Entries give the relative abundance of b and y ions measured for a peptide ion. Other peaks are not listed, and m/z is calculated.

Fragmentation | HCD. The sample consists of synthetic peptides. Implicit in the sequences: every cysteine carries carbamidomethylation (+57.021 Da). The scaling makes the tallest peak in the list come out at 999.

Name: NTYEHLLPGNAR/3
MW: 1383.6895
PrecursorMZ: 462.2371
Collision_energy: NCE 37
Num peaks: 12
175.119 386 y1
216.098 34 b2
246.156 35 y2
257.640 156 y5++
360.199 45 y3
417.220 275 y4
439.254 40 y8++
514.273 999 y5
627.357 202 y6
645.263 56 b5
740.441 154 y7
877.500 37 y8

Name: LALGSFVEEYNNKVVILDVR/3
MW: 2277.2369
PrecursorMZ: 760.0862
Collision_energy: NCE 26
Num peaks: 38
175.119 22 y1
185.128 548 b2
274.187 458 y2
298.213 107 b3
355.234 50 b4
389.214 45 y3
442.266 33 b5
502.298 67 y4
528.332 20 y9++
585.354 27 y10++
589.334 29 b6
615.382 134 y5
666.885 73 y11++
688.403 27 b7
714.451 193 y6
731.407 112 y12++
733.370 7 b13++
782.904 26 b14++
795.928 297 y13++
813.519 94 y7
817.445 15 b8
832.438 26 b15++
845.462 350 y14++
918.996 293 y15++
941.614 9 y8
945.522 6 b17++
946.488 19 b9
962.512 280 y16++
991.023 999 y17++
1003.036 6 b18++
1047.565 672 y18++
1055.657 18 y9
1083.084 183 y19++
1109.551 6 b10
1169.700 18 y10
1332.763 6 y11
1564.801 7 b14
1590.849 5 y13

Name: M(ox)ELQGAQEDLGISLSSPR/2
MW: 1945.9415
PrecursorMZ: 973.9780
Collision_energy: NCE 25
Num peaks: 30
175.119 45 y1
272.172 210 y2
277.085 452 b2
359.204 249 y3
390.169 691 b3
446.236 352 y4
518.228 334 b4
559.320 171 y5
575.249 105 b5
646.352 942 y6
759.436 179 y7
774.345 115 b7
779.397 160 y15++
816.457 577 y8
835.939 260 y16++
903.388 93 b8
929.541 268 y9
1018.415 104 b9
1044.568 366 y10
1131.499 108 b10
1173.611 443 y11
1188.520 88 b11
1301.670 634 y12
1372.707 244 y13
1388.636 24 b13
1429.728 999 y14
1501.720 26 b14
1557.787 420 y15
1670.871 78 y16
1675.784 18 b16

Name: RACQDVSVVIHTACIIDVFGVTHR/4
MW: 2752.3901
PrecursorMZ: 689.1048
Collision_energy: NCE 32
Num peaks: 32
175.119 185 y1
285.161 88 y5++
358.696 262 y6++
365.669 60 b6++
408.230 74 y7++
409.185 60 b7++
413.226 280 y3
512.294 151 y4
569.315 999 y5
631.262 184 b5
633.325 163 b11++
675.363 72 y18+++
683.848 119 b12++
716.384 954 y6
719.367 139 b13++
730.330 64 b6
799.382 838 b14++
813.414 179 y14++
815.452 232 y7
817.362 58 b7
855.924 490 b15++
869.956 78 y15++
912.466 180 b16++
916.431 191 b8
919.491 133 y16++
930.479 486 y8
969.980 756 b17++
1015.499 121 b9
1019.514 136 b18++
1043.563 105 y9
1121.559 55 b20++
1128.583 147 b10

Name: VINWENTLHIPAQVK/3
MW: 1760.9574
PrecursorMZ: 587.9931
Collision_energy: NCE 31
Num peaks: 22
147.113 144 y1
213.160 337 b2
246.181 106 y2
327.203 102 b3
374.240 40 y3
396.740 46 y7++
445.277 35 y4
503.806 12 y9++
542.330 999 y5
560.827 117 y10++
625.349 218 y11++
655.414 230 y6
718.388 338 y12++
758.899 42 b13++
775.410 745 y13++
792.473 292 y7
831.952 106 y14++
905.557 102 y8
1006.604 62 y9
1120.647 110 y10
1249.690 109 y11
1435.769 12 y12

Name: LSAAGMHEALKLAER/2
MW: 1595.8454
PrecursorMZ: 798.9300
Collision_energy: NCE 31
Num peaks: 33
175.119 556 y1
201.123 113 b2
272.160 154 b3
304.162 71 y2
343.198 58 b4
375.199 270 y3
400.219 87 b5
465.274 19 y8++
488.283 316 y4
531.260 78 b6
533.804 696 y9++
599.324 247 y10++
616.378 322 y5
627.835 604 y11++
663.353 762 y12++
668.318 309 b7
698.872 786 y13++
711.874 25 b14++
729.462 307 y6
742.388 767 y14++
797.361 273 b8
800.499 754 y7
868.398 172 b9
929.541 818 y8
981.482 161 b10
1066.600 999 y9
1109.577 86 b11
1197.641 163 y10
1222.661 81 b12
1254.662 438 y11
1325.699 116 y12
1422.741 135 b14
1483.769 26 y14

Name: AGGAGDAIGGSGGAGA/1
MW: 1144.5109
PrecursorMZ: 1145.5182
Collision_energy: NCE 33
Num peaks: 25
129.066 76 b2
147.076 107 y2
186.087 245 b3
218.114 99 y3
257.124 292 b4
275.135 115 y4
314.146 279 b5
332.156 219 y5
419.188 157 y6
429.173 732 b6
476.210 140 y7
500.210 999 b7
533.231 596 y8
613.294 245 b8
646.315 261 y9
670.315 76 b9
717.353 61 y10
727.337 50 b10
814.369 57 b11
871.390 42 b12
889.401 16 y12
928.412 42 b13
999.449 27 b14
1017.460 16 y14
1056.470 18 b15

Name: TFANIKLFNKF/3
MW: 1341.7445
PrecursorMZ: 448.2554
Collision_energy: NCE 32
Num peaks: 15
166.086 999 y1
249.123 174 b2
294.181 129 y2
320.160 10 b3
398.739 15 y6++
455.281 23 y7++
512.303 64 y8++
525.293 55 b9++
547.821 147 y9++
555.293 88 y4
621.356 49 y10++
668.377 103 y5
796.472 142 y6
909.556 41 y7
1023.599 26 y8

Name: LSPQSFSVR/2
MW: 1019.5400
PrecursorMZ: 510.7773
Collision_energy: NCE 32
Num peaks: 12
175.119 43 y1
201.123 84 b2
274.187 10 y2
361.219 34 y3
362.193 15 y6++
410.719 999 y7++
454.235 51 y8++
508.288 62 y4
595.320 466 y5
723.378 255 y6
820.431 388 y7
907.463 43 y8

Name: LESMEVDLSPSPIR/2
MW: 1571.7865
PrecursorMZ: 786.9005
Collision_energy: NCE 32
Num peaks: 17
175.119 303 y1
243.134 517 b2
330.166 412 b3
385.256 135 y3
461.206 31 b4
472.288 54 y4
569.341 864 y5
590.249 64 b5
656.373 842 y6
769.457 639 y7
804.344 51 b7
884.484 999 y8
917.428 30 b8
983.552 723 y9
1112.595 566 y10
1243.635 139 y11
1330.667 448 y12

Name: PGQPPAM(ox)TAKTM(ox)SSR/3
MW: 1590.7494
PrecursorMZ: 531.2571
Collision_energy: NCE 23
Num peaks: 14
155.081 27 b2
283.140 356 b3
363.184 4 y6++
380.193 17 b4
398.703 4 y7++
449.227 6 y8++
558.263 6 y10++
597.266 5 y5
606.789 87 y11++
655.316 999 y12++
719.345 35 y13++
725.361 7 y6
747.856 118 y14++
867.403 6 b9